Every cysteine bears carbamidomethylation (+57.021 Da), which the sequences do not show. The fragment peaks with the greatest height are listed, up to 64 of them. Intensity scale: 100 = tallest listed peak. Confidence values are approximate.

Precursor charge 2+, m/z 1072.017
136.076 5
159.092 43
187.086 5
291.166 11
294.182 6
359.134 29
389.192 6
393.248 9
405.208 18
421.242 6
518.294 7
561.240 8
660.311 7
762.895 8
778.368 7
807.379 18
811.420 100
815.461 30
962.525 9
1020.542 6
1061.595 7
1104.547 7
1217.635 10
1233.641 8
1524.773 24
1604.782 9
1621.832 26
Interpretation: no peptide assigned
Precursor neutral mass: 2142.019 Da

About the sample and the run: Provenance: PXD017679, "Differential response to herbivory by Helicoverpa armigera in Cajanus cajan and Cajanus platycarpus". The sample originates from Cajanus cajan. Recorded for this sample: material: leaf. The proteins underwent trypsin digestion. Spectra were acquired on Q Exactive HF.